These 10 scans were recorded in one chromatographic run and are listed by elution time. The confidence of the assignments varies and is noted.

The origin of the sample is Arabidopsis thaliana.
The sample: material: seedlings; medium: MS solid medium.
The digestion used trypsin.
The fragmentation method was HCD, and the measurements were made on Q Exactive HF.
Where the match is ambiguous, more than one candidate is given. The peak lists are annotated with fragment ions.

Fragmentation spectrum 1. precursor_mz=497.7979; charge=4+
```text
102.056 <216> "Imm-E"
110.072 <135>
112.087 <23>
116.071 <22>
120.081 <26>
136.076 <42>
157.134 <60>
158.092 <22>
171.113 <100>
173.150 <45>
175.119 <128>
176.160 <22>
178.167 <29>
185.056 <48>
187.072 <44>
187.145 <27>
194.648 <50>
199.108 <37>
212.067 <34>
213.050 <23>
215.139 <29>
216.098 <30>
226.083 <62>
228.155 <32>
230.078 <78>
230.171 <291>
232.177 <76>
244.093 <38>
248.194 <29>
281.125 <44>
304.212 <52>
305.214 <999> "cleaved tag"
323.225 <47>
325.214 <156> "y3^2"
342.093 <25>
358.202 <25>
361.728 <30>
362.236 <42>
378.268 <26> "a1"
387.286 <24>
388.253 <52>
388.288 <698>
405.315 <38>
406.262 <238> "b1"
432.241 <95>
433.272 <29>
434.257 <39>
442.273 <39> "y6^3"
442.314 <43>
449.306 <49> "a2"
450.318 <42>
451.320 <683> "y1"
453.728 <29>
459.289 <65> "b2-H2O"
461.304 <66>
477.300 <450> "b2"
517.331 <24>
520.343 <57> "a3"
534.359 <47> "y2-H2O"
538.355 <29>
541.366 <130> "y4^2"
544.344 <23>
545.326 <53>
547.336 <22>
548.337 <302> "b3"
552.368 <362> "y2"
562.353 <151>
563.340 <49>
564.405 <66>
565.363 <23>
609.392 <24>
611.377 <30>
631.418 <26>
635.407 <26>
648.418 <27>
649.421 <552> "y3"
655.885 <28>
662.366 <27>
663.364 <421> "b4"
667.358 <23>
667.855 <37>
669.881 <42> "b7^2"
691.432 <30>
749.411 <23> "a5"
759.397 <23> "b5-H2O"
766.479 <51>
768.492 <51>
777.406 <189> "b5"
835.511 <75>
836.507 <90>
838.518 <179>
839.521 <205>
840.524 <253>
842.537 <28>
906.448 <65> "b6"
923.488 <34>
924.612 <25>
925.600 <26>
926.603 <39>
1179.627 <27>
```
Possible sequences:
1. [TMTpro]-TAADNEK[TMTpro]PTK[TMTpro] via the M+1 peak: 0.99
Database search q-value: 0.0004 | Neutral mass: 1987.162 Da (M+1 peak) | Order taken from the database: none

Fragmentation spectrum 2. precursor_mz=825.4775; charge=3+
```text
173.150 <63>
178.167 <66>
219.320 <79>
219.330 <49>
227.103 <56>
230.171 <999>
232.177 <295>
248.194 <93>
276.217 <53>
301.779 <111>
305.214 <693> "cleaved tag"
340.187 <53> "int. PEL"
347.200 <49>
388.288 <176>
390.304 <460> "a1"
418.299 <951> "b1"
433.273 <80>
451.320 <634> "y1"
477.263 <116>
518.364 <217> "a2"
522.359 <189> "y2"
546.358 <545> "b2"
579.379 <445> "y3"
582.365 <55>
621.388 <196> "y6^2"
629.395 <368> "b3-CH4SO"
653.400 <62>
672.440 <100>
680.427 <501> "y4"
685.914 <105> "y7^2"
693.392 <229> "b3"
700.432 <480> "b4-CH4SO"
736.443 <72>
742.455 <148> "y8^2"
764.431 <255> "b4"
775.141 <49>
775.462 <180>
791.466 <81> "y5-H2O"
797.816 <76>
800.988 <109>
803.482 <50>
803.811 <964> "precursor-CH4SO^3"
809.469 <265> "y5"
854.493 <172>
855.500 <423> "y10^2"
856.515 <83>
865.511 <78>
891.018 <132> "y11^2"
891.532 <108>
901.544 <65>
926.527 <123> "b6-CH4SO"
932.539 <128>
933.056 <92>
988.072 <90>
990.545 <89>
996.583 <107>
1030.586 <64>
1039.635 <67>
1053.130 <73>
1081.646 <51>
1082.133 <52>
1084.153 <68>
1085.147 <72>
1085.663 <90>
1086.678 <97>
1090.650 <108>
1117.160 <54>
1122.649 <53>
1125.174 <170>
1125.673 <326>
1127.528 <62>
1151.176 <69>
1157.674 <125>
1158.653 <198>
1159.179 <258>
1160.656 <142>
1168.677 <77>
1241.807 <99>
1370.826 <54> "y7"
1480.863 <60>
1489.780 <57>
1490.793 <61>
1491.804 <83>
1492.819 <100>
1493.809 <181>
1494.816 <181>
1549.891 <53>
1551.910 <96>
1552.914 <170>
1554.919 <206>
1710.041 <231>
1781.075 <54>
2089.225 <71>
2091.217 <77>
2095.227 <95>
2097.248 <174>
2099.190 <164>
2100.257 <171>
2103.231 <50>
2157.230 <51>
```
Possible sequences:
1. [TMTpro]-LQM[Oxidation]APELEK[TMTpro]ETGAK[TMTpro] via the M+1 peak: 0.99
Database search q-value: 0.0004 | Neutral mass: 2473.411 Da (M+1 peak) | Order taken from the database: P5-E6

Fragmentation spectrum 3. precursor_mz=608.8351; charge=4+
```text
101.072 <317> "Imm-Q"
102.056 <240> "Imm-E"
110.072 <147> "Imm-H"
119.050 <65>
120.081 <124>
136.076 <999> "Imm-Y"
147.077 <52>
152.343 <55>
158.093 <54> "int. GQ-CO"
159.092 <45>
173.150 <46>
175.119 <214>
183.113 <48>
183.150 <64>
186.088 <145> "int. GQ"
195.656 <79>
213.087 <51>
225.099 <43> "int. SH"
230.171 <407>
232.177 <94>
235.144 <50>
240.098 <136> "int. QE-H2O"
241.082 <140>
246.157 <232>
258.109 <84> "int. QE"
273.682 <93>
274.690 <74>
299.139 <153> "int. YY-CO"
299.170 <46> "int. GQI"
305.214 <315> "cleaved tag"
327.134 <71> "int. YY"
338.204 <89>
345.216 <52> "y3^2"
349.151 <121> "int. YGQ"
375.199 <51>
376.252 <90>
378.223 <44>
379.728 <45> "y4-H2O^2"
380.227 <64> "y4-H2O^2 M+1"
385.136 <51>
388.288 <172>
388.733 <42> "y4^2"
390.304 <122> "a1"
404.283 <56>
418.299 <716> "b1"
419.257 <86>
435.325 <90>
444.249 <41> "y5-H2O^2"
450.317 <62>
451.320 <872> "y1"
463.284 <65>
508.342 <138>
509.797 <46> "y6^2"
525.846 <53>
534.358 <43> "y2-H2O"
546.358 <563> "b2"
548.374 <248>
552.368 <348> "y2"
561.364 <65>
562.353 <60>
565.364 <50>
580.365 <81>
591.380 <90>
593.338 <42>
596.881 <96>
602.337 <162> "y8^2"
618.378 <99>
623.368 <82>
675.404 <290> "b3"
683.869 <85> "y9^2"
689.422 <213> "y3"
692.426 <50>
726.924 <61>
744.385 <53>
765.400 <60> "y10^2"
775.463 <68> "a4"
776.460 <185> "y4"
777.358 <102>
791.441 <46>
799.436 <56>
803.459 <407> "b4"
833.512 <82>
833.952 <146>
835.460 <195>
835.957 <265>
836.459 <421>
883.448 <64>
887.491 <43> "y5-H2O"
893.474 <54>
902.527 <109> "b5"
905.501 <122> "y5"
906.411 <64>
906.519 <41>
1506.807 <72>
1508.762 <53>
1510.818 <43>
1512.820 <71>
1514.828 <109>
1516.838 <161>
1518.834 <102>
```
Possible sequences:
1. [TMTpro]-IQEQVYYGQIESHTK[TMTpro] via the M+1 peak: 0.99
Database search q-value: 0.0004 | Neutral mass: 2431.311 Da (M+1 peak) | Order taken from the database: G8-Q9

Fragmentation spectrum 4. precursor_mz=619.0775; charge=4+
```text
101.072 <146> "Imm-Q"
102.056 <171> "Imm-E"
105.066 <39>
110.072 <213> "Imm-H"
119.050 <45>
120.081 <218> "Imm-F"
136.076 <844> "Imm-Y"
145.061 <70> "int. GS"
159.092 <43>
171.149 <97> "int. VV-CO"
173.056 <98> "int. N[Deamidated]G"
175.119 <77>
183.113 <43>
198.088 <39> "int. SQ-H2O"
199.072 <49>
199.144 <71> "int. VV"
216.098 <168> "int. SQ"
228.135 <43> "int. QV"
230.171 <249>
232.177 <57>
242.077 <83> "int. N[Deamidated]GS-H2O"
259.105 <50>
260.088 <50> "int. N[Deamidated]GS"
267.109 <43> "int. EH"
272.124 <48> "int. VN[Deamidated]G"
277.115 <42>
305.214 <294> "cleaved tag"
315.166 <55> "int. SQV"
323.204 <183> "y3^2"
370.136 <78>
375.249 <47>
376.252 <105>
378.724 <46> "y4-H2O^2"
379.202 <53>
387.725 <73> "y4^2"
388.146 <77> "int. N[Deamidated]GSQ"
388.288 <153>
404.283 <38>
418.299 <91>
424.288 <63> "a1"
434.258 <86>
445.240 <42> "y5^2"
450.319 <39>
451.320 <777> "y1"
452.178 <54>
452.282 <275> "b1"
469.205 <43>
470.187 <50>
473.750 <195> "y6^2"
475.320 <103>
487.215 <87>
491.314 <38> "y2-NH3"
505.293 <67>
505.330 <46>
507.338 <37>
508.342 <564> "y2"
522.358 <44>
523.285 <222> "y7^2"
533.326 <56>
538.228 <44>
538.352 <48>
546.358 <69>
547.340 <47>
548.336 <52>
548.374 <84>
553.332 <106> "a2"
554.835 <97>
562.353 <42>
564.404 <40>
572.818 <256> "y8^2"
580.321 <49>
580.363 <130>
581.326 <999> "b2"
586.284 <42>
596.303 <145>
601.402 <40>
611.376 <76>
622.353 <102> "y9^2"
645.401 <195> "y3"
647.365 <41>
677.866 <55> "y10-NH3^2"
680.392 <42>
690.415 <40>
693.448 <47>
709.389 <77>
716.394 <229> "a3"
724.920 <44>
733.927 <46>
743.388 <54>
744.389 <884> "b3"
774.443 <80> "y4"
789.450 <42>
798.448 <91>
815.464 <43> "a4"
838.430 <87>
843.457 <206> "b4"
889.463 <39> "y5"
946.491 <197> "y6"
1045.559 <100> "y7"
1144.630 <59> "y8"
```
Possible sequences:
1. [TMTpro]-FEYVN[Deamidated]GSQVVVGDEHGK[TMTpro]: 0.80
2. [TMTpro]-FEYVNGSQ[Deamidated]VVVGDEHGK[TMTpro]: 0.05
Neutral mass: 2472.281 Da

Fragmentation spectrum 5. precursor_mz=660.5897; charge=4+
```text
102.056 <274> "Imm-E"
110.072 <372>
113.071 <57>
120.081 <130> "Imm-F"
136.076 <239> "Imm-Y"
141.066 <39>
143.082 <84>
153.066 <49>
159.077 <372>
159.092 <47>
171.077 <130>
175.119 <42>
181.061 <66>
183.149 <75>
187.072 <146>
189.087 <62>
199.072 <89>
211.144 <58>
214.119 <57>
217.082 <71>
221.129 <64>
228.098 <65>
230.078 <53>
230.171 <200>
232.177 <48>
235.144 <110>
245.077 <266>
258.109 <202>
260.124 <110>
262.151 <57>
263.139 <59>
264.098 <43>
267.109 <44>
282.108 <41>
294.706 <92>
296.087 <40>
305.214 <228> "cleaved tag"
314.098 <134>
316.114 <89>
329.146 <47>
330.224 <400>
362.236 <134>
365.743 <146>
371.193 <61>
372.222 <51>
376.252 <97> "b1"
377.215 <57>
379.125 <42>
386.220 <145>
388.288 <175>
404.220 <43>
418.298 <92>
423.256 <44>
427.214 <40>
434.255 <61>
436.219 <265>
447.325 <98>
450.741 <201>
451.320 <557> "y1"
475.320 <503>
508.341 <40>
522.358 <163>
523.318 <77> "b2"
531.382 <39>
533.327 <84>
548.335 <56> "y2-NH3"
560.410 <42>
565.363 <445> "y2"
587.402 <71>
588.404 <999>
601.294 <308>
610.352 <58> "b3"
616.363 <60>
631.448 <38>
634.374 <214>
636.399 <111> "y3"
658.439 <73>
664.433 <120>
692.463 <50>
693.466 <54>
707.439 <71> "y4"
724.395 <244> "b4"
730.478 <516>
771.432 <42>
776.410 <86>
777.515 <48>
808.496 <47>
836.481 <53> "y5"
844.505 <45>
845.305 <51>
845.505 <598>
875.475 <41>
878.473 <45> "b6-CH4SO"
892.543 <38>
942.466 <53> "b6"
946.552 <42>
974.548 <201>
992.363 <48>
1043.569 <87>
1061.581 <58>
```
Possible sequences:
1. [TMTpro]-AFSNM[Oxidation]AVGYNNVDVEAANK[TMTpro] via the M+1 peak: 0.40
2. [TMTpro]-AFSNM[Oxidation]AVGYN[Deamidated]NVDVEAANK[TMTpro]: 0.30
3. [TMTpro]-AFSNM[Oxidation]AVGYNN[Deamidated]VDVEAANK[TMTpro]: 0.25
Neutral mass: 2638.330 Da (M+1 peak)

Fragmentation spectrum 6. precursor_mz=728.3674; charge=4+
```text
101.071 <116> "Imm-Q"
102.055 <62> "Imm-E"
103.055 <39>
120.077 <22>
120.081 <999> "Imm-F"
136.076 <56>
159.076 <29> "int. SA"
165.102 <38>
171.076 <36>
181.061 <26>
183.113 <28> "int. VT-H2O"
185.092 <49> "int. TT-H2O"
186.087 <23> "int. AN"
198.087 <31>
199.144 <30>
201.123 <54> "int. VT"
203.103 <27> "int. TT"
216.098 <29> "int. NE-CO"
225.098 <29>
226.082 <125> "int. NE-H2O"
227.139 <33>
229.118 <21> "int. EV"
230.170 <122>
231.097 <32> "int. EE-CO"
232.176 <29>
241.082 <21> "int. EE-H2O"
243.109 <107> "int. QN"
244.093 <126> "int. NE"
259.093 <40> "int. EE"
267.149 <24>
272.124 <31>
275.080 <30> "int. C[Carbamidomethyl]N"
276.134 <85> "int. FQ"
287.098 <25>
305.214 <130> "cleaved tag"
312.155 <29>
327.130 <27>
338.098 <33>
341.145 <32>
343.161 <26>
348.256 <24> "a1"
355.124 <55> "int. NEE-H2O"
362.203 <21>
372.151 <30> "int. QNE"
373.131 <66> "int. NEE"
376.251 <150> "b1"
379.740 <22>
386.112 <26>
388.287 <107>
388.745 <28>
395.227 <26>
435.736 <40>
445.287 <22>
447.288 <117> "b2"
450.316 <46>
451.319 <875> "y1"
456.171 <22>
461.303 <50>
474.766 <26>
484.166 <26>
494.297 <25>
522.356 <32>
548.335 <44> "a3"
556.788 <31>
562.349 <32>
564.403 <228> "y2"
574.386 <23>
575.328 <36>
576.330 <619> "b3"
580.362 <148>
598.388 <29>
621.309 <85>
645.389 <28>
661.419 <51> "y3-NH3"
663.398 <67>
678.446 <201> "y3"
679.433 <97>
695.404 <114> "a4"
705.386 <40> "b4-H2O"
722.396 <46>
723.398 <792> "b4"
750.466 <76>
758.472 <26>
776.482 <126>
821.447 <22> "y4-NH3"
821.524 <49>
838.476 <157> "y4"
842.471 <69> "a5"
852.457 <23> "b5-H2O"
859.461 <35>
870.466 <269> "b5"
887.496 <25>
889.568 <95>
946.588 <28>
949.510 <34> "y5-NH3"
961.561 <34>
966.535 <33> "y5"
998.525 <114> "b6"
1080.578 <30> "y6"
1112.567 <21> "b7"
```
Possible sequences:
1. [TMTpro]-AAEFFQNEEVTTSANQC[Carbamidomethyl]NLK[TMTpro] via the M+1 peak: 0.65
2. [TMTpro]-AAEFFQNEEVTTSAN[Deamidated]QC[Carbamidomethyl]NLK[TMTpro]: 0.30
Neutral mass: 2909.440 Da (M+1 peak)

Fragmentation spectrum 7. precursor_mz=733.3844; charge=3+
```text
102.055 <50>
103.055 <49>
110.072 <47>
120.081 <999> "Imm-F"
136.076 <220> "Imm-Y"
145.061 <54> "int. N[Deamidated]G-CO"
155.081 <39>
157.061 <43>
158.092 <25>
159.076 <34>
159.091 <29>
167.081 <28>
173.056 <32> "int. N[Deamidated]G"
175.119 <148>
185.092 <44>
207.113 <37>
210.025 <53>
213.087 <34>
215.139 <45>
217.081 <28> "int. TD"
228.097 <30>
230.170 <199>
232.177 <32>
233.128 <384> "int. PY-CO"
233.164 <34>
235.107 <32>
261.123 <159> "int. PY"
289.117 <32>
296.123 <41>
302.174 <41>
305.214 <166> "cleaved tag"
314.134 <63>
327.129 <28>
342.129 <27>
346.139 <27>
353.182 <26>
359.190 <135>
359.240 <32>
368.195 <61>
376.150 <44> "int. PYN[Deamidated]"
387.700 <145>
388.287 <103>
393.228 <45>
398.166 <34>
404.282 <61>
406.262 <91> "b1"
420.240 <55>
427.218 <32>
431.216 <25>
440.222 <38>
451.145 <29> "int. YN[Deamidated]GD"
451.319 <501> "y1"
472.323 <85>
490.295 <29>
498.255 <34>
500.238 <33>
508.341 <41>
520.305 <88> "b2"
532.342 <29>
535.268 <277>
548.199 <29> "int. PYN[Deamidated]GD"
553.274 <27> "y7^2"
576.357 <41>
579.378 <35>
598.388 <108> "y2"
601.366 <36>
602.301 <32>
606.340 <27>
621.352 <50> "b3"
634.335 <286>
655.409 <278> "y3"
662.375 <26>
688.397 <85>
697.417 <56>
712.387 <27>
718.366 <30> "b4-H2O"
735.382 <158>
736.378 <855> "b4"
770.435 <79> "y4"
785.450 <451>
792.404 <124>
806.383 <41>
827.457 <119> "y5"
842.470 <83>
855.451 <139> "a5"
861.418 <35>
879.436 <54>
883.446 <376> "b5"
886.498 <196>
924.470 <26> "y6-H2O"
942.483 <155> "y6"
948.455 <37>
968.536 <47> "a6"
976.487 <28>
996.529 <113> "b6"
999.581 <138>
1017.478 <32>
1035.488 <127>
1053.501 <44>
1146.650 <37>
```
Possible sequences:
1. [TMTpro]-TNTDFLPYN[Deamidated]GDGFK[TMTpro]: 0.95
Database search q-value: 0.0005 | Neutral mass: 2197.131 Da | Order taken from the database: none

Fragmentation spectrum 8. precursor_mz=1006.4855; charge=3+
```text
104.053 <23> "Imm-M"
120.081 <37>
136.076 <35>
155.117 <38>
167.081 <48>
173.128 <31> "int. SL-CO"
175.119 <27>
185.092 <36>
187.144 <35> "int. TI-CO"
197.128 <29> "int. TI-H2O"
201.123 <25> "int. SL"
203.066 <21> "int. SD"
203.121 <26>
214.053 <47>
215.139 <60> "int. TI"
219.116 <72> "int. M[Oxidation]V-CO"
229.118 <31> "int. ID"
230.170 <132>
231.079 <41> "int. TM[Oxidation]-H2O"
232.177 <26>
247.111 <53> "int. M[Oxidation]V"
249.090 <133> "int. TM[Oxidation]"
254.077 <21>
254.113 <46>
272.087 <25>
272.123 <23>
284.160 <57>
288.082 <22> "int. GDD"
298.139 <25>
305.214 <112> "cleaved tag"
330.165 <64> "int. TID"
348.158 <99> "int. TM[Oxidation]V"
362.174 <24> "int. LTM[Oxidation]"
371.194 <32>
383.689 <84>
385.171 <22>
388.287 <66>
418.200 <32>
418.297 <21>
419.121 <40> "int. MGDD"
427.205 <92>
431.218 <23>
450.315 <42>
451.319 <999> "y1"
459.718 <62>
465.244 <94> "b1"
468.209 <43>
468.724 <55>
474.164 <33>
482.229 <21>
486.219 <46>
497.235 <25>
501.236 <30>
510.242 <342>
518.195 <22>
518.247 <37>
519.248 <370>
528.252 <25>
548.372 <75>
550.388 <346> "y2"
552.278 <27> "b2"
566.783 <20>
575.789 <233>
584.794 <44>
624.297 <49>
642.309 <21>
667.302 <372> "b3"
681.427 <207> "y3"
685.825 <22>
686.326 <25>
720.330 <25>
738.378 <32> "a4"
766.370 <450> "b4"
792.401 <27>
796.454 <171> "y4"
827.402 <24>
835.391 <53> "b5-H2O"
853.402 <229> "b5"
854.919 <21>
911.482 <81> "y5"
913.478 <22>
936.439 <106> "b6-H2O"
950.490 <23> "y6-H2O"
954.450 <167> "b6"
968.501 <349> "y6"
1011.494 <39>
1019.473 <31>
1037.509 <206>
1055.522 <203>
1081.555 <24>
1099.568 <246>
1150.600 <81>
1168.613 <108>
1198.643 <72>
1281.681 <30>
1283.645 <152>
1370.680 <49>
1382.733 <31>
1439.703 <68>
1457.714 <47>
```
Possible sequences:
1. [TMTpro]-C[Carbamidomethyl]SDVSTTIDSSLTM[Oxidation]VMGDDMVK[TMTpro] via the M+1 peak: 0.60
2. [TMTpro]-C[Carbamidomethyl]SDVSTTIDSSLTMVM[Oxidation]GDDMVK[TMTpro] via the M+1 peak: 0.35
Neutral mass: 3016.435 Da (M+1 peak)

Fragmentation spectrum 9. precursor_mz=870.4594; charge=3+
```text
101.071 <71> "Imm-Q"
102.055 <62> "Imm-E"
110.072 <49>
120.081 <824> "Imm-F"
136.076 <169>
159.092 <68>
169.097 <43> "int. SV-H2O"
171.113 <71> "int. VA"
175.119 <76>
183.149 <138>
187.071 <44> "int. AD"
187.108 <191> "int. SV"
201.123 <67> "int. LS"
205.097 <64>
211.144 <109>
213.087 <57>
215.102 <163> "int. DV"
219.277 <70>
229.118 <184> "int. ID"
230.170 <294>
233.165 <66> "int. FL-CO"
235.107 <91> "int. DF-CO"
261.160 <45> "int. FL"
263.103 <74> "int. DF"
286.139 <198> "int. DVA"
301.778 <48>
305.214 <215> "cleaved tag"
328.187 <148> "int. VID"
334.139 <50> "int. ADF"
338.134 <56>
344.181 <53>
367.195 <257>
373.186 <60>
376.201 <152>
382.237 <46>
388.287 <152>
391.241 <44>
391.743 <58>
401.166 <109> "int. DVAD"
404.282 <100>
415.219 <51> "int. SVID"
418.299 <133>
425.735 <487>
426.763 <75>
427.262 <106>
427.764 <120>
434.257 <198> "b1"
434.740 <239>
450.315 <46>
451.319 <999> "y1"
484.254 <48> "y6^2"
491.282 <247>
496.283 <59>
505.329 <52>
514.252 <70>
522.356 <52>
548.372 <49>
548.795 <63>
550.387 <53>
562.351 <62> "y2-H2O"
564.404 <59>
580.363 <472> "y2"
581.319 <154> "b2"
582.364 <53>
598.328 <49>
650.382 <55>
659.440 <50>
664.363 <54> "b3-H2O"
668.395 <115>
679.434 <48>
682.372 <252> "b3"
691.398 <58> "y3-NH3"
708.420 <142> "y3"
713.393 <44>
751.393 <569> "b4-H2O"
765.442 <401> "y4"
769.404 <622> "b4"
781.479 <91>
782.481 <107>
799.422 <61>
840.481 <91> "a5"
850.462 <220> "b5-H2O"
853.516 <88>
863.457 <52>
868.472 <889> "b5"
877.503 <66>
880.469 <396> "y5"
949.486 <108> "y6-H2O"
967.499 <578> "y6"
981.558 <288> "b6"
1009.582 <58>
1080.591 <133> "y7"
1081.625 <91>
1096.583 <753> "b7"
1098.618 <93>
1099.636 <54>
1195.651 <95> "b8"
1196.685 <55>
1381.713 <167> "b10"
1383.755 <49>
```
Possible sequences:
1. [TMTpro]-EFTSVIDVADFLSN[Deamidated]GQEK[TMTpro] via the M+1 peak: 0.90
Neutral mass: 2608.356 Da (M+1 peak) | Order taken from the database: A9-D10

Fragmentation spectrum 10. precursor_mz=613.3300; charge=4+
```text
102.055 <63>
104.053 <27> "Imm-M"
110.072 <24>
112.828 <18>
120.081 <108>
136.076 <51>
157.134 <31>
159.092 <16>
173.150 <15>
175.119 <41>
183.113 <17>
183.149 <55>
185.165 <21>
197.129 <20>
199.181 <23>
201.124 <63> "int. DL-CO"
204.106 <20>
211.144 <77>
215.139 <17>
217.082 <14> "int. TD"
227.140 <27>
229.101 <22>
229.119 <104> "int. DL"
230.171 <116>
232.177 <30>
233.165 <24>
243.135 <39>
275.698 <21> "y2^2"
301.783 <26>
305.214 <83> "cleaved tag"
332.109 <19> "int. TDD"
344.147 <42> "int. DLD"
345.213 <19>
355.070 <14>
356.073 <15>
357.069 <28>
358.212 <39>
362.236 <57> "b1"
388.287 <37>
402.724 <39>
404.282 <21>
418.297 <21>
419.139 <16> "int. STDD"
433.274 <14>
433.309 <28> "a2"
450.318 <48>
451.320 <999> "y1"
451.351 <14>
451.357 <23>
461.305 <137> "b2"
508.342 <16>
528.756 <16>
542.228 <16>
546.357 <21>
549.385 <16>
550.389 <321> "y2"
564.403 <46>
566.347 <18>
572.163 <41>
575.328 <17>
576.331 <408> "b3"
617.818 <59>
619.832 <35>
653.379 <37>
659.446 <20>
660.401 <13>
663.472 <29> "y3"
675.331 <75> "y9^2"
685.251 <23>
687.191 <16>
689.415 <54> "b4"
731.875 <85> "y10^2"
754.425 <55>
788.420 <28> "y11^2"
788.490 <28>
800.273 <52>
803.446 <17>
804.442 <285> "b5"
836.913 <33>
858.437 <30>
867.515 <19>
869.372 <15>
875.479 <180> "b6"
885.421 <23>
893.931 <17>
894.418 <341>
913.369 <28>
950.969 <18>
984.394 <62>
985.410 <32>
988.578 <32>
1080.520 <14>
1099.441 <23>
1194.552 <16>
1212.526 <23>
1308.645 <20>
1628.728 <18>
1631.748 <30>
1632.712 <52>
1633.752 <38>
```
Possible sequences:
1. [TMTpro]-GVDLDALLDMSTDDLVK[TMTpro] + a sodium ion in place of a proton (+21.982 Da) (site open): 0.90
Neutral mass: 2449.291 Da